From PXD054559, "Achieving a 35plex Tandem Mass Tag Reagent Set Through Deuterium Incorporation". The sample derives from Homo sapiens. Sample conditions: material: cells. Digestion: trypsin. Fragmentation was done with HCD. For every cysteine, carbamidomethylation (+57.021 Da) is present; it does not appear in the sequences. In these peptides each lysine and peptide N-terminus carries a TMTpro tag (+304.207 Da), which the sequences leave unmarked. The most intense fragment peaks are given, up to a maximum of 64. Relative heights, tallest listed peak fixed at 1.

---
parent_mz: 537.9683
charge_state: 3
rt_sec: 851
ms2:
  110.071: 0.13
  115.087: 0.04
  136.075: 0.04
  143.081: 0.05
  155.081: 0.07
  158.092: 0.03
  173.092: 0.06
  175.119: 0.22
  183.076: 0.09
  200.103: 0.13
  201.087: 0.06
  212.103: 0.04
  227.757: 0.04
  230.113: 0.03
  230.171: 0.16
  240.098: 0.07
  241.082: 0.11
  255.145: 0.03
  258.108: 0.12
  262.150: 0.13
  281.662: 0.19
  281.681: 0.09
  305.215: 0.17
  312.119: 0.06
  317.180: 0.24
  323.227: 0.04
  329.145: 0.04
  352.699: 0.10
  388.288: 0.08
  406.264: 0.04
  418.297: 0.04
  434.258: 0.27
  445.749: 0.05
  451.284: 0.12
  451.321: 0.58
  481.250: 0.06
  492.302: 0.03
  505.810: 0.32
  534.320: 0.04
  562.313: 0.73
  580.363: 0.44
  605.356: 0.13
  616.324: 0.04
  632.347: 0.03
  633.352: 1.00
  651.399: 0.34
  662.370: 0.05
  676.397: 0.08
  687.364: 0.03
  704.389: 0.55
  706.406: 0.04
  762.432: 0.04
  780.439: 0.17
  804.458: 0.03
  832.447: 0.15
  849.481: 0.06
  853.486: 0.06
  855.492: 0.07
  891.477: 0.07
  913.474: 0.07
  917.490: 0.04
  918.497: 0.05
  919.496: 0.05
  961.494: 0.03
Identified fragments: 451.321 y1 +K, 580.363 y2 +E, 651.399 y3 +A, 780.439 y4 +E, 434.258 b1 +E, 562.313 b2 +Q, 633.352 b3 +A, 704.389 b4 +A, 832.447 b5 +Q, 961.494 b6 +E, 281.681 y2-H2O++, 762.432 y4-H2O, 891.477 y5-NH3, 445.749 y5-H2O++, 616.324 b3-NH3, 687.364 b4-NH3, 406.264 a1, 534.320 a2, 605.356 a3, 676.397 a4, 804.458 a5, 115.087 internal AA-CO, 143.081 internal AA, 173.092 internal EA-CO, 183.076 internal EA-H2O, 200.103 internal QA, 201.087 internal EA, 230.113 internal QE-CO, 240.098 internal QE-H2O, 258.108 internal QE, 329.145 internal AQE, 305.215 tag ion
Potential peptides:
#1 EQAAQEAEK (0.99)
Calculated monoisotopic mass: 1610.8761 Da
Precursor error: +4.3 ppm
Share of listed intensity explained: 67%
Bond coverage: 8 of 8
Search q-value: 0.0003
Organism: Homo sapiens
Observed mass: 1610.883 Da
Stretches of unproven order: none